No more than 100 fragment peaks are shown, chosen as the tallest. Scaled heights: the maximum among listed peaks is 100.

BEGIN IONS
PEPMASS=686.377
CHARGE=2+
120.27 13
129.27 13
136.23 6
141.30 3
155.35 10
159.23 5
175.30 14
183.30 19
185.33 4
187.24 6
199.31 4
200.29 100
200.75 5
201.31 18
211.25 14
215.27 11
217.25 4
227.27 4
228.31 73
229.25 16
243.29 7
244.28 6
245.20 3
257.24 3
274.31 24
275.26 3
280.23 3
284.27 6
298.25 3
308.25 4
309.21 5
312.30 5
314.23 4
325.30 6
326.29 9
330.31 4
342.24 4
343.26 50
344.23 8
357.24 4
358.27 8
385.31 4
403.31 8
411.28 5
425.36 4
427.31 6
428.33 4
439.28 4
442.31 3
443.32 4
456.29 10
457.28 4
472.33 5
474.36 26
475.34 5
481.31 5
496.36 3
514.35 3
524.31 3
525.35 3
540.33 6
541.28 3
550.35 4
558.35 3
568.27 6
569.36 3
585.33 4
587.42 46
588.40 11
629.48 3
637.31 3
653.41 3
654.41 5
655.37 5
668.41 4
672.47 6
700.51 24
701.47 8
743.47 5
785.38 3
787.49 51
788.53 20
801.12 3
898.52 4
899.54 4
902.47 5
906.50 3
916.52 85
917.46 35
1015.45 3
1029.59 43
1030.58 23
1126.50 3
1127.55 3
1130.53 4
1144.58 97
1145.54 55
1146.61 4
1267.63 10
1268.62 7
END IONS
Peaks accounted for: no ion series assigned
Proposed peptide: unknown
Neutral mass: 1370.739 Da

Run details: Sample source (organism): Homo sapiens. The digest was prepared with trypsin. Low-resolution MS/MS; allow 0.5 m/z on fragment masses.